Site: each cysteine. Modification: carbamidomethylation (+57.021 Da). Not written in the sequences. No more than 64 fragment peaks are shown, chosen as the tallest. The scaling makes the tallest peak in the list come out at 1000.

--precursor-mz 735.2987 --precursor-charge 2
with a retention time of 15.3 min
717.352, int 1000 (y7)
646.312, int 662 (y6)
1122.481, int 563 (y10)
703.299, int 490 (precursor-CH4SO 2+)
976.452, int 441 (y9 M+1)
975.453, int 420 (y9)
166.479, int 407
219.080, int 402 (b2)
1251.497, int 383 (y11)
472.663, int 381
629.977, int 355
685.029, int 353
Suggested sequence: AM[+15.9949]EM[+15.9949]EEAGANEQK
Match probability: 0.90
Modified residues: oxidation on M2 and oxidation on M4
Formula: C56H92N16O26S2
Calculated monoisotopic mass: 1468.5810 Da
Error: +1.2 ppm
Cleavages seen: 5 of 12
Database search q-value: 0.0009
Protein match: Uncharacterized protein (RvY_18944-1, A0A1D1W7M7)
Protein positions: 1340-1352
Species: Ramazzottius varieornatus
Measured neutral mass: 1468.583 Da
Residues whose order the peaks leave open: A1-M2, G8-K13

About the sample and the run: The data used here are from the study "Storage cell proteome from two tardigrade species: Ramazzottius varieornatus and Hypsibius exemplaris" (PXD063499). Organisms in this study: Ramazzottius varieornatus and Hypsibius exemplaris. Enzyme used for proteolysis: trypsin. Which instrument and fragmentation? Orbitrap Exploris 480 and HCD.